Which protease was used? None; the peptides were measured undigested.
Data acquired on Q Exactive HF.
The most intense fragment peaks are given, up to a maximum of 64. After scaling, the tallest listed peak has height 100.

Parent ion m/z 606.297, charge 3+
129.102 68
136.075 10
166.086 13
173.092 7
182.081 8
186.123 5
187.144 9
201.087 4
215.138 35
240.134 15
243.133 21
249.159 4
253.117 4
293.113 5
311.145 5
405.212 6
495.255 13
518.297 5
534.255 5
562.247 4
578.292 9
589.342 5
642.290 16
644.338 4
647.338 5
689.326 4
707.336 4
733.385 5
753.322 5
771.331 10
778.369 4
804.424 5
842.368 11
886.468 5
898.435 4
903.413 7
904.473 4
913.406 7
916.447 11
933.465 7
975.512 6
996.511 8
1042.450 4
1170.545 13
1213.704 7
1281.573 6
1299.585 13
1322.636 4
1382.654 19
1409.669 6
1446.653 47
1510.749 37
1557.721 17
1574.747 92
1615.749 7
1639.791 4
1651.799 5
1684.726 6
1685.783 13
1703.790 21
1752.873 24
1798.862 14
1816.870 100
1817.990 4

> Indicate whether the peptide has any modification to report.
Modified: yes (oxidation on M11).

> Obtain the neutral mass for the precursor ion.
Take the m/z, subtract 1.00728, multiply what remains by 3, and you get 1815.869 Da.

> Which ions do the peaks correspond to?
1816.870 [prec], 1574.747 [y14], 1446.653 [y13], 1510.749 [y14-CH4SO], 215.138 [a2], 243.133 [b2], 1703.790 [y15], 1382.654 [y13-CH4SO], 1557.721 [y14-NH3], 642.290 [y6], 495.255 [y5], 166.086 [y1], 1685.783 [y15-H2O], 1170.545 [y11], 1299.585 [y12], 842.368 [y8], 771.331 [y7], 578.292 [y6-CH4SO], 913.406 [y9], 173.092 [internal EA-CO], 405.212 [internal EKF], 975.512 [b8], 1281.573 [y12-H2O], 1651.799 [b15], 186.123 [internal GK], 886.468 [b7-H2O], 518.297 [b4], 647.338 [b5], 753.322 [y7-H2O], 534.255 [internal EKFE], 201.087 [internal EA], 707.336 [y7-CH4SO], 1042.450 [y10], 1322.636 [b11], 778.369 [y8-CH4SO], 904.473 [b7], 1639.791 [y15-CH4SO], 253.117 [y2]

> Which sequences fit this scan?
- IEKFEKEAAEM[Oxidation]GKGSF	99%

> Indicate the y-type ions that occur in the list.
y1, y2, y5, y6, y7, y8, y9, y10, y11, y12, y13, y14 and y15.

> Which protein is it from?
Elongation factor 1-alpha 1 (EEF1A1, P68104, Homo sapiens), residues 39 to 54 (other genes whose proteins hold it: 2).

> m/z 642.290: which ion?
You are looking at y6 at m/z 642.290, which corresponds to the last 6 residues (MGKGSF), charge 1+.

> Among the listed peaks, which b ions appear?
b2, b4, b5, b7, b8, b11 and b15.